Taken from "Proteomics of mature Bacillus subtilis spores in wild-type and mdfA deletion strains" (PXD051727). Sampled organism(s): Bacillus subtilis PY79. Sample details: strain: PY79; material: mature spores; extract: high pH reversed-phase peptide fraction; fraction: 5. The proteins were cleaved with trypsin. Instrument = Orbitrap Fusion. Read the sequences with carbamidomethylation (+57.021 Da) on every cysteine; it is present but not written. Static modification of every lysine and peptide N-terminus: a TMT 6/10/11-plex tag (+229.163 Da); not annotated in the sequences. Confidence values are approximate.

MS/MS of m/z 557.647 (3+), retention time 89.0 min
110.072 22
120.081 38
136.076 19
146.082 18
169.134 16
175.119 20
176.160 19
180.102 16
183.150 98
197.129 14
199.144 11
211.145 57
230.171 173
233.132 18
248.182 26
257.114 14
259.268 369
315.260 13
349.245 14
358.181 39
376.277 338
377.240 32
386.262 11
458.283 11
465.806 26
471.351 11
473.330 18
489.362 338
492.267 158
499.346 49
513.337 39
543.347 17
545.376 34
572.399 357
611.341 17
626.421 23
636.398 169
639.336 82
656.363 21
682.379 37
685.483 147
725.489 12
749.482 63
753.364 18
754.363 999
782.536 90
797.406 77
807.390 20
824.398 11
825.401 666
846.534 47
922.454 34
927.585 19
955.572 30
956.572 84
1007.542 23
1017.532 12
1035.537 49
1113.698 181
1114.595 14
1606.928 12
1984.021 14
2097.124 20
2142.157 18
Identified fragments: [(120.081, "immonium F"), (183.150, "int PL-CO"), (211.145, "int PL"), (230.171, "whole tag"), (349.245, "a1"), (358.181, "int PLM(ox)"), (376.277, "y1"), (377.240, "b1"), (471.351, "y2-H2O"), (489.362, "y2"), (492.267, "b2"), (572.399, "y3-CH4SO"), (611.341, "a3"), (636.398, "y3"), (639.336, "b3"), (685.483, "y4-CH4SO"), (749.482, "y4"), (754.363, "b4"), (782.536, "y5-CH4SO"), (797.406, "a5"), (807.390, "b5-H2O"), (825.401, "b5"), (846.534, "y5"), (922.454, "b6"), (1007.542, "a7"), (1017.532, "b7-H2O"), (1035.537, "b7")]
Best candidate: FDFDAPLM(ox)LK
Reliability: 99%
Lower-ranked matches: nothing close
Molecular formula: C73[13C]8H125N13[15N]2O20S; Theoretical neutral mass: 1669.9155 Da; Explained intensity: 76%; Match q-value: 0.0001; Protein's organism: Bacillus subtilis; Observed mass: 1669.919 Da; Residues whose order the peaks leave open: none